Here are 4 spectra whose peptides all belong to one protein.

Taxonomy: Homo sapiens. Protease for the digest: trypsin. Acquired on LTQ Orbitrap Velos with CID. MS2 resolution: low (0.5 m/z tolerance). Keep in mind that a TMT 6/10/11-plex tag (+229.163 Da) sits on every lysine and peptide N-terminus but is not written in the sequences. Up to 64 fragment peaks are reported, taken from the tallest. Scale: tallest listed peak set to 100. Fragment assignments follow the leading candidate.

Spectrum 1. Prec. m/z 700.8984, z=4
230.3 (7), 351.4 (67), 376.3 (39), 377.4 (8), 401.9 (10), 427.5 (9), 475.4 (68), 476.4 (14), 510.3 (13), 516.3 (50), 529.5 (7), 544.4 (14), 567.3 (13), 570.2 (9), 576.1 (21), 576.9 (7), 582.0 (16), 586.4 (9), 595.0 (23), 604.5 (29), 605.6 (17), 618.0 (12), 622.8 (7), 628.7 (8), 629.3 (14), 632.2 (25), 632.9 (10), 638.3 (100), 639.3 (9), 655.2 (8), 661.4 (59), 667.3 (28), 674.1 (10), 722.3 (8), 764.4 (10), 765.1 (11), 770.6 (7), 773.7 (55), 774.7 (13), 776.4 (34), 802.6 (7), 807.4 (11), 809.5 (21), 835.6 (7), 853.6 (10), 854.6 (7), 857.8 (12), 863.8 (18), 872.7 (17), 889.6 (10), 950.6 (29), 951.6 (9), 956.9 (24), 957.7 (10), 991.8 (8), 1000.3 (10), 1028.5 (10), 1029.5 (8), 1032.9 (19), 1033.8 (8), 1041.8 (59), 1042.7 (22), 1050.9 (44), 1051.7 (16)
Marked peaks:
mz,ion
376.3,y1 +K
475.4,y2 +V
604.5,y3 +E
351.4,y4++ +P
802.6,y5 +T
401.9,y5++
889.6,y6 +S
529.5,y8++ +PA
628.7,y10++ +PT
857.8,y12++ +TK
618.0,y13+++ +H
722.3,b4
835.6,b5 +I
950.6,b6 +D
544.4,b7++ +H
595.0,b8++ +T
773.7,b9++ +K
516.3,b9+++
872.7,b11++ +PT
956.9,b13++ +PA
638.3,b13+++
1000.3,b14++ +S
667.3,b14+++
1050.9,b15++ +T
776.4,b17+++ +PE
809.5,b18+++ +V
586.4,y3-H2O
1041.8,b15-H2O++
807.4,y11++ or a5
377.4,y1 iso1
476.4,y2 iso1
951.6,b6 iso1
Hits: {"DIYTIDHTKPTPASTPEVK": "confident, 99%"}

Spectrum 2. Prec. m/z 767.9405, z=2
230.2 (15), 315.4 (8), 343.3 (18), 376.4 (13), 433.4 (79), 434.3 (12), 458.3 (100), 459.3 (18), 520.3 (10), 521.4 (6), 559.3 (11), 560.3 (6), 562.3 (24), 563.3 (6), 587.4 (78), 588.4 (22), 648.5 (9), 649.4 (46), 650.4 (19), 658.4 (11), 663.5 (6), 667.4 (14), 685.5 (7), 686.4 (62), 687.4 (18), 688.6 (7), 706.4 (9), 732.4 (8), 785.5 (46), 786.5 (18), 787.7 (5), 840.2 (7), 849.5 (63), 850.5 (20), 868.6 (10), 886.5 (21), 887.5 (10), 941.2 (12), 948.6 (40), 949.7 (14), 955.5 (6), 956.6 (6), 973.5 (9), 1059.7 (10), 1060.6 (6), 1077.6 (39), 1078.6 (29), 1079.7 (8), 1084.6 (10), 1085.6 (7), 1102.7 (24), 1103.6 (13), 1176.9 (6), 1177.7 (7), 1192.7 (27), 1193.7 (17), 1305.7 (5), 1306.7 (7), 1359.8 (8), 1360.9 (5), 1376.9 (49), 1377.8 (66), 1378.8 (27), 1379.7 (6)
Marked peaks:
mz,ion
376.4,y1 +K
433.4,y2 +G
562.3,y3 +E
649.4,y4 +S
849.5,y6 +VT
948.6,y7 +V
1077.6,y8 +E
1192.7,y9 +D
343.3,b1 +L
458.3,b2 +D
587.4,b3 +E
686.4,b4 +V
785.5,b5 +V
886.5,b6 +T
973.5,b7 +S
1102.7,b8 +E
732.4,y5-H2O
868.6,b6-H2O
955.5,b7-H2O
1084.6,b8-H2O
315.4,a1
559.3,a3
658.4,a4
434.3,y2 iso1
459.3,b2 iso1
563.3,y3 iso1
588.4,b3 iso1
650.4,y4 iso1
687.4,b4 iso1
786.5,b5 iso1
850.5,y6 iso1
887.5,b6 iso1
949.7,y7 iso1
1078.6,y8 iso1
1085.6,b8-H2O iso1
1103.6,b8 iso1
1193.7,y9 iso1
Hits: {"LDEVVTSEGK": "confident, 99%"}

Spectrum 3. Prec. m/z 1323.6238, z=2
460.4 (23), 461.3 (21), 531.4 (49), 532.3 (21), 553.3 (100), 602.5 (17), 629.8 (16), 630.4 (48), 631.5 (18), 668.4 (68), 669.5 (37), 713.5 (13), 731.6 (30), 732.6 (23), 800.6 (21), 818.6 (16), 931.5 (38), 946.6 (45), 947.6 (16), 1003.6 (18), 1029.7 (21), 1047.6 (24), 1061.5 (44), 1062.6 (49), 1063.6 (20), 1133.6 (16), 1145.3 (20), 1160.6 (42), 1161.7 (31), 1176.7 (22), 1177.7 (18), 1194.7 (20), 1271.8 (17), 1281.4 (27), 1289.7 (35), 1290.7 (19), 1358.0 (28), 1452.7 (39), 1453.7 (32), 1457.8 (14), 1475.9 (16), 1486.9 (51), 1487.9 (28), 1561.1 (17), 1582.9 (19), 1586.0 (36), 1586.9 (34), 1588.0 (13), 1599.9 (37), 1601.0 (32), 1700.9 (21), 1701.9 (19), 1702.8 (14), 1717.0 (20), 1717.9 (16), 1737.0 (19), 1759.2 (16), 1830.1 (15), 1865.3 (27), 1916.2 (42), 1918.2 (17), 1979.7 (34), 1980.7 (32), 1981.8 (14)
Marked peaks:
mz,ion
553.3,y5
668.4,y6 +D
1061.5,y9 +MFD
1160.6,y10 +V
1289.7,y11 +E
1452.7,y12 +Y
1599.9,y13 +F
1700.9,y14 +T
460.4,b2 +VM
531.4,b3 +A
630.4,b4 +V
731.6,b5 +T
818.6,b6 +S
946.6,b7 +Q
1047.6,b8 +T
1194.7,b9 +F
1486.9,b11 +YE
1586.0,b12 +V
1717.0,b13 +M
1582.9,y13-NH3
713.5,b5-H2O
1029.7,b8-H2O
1176.7,b9-H2O
602.5,a4
800.6,b6-H2O or y13++
532.3,b3 iso1
631.5,b4 iso1
669.5,y6 iso1
947.6,b7 iso1
1161.7,y10 iso1
1290.7,y11 iso1
1453.7,y12 iso1
1487.9,b11 iso1
1586.9,b12 iso1
1601.0,y13 iso1
1701.9,y14 iso1
1717.9,b13 iso1
Hits: {"VMAVTSQTFYEVMFDDGSFSR": "confident, 99%"}

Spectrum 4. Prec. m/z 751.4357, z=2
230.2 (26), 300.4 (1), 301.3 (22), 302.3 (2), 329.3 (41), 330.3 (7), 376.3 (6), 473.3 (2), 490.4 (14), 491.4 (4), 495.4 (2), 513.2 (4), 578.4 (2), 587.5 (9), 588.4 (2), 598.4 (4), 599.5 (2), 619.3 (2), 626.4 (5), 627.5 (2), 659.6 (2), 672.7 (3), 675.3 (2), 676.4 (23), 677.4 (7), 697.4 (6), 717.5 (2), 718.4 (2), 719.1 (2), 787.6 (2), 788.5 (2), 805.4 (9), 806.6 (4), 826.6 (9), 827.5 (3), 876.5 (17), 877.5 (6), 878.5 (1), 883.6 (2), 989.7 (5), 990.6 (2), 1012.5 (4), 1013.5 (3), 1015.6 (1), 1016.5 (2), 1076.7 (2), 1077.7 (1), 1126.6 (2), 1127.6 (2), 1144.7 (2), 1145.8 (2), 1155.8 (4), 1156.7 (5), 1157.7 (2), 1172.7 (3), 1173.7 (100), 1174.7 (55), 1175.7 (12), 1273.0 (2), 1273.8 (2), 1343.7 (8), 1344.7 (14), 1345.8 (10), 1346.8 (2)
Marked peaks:
mz,ion
376.3,y1 +K
490.4,y2 +N
619.3,y3 +E
676.4,y4 +G
805.4,y5 +E
876.5,y6 +A
989.7,y7 +I
1173.7,y9 +PS
587.5,y9++
329.3,b1 +V
513.2,b3 +PS
626.4,b4 +I
697.4,b5 +A
826.6,b6 +E
883.6,b7 +G
1012.5,b8 +E
1126.6,b9 +N
473.3,y2-NH3
1155.8,y9-H2O
1156.7,y9-NH3
301.3,a1
598.4,a4
491.4,y2 iso1
627.5,b4 iso1
677.4,y4 iso1
806.6,y5 iso1
827.5,b6 iso1
877.5,y6 iso1
990.6,y7 iso1
1013.5,b8 iso1
1157.7,y9-NH3 iso1
1174.7,y9 iso1
Hits: {"VPSIAEGENK": "confident, 99%"}

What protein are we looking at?
Lysine-specific demethylase 4C (KDM4C, Q9H3R0).

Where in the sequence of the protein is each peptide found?
DIYTIDHTKPTPASTPEVK (339-357), VPSIAEGENK (557-566), LDEVVTSEGK (672-681), VMAVTSQTFYEVMFDDGSFSR (899-919).

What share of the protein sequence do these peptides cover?
The coverage comes to 60 of 1056 residues, or 6%.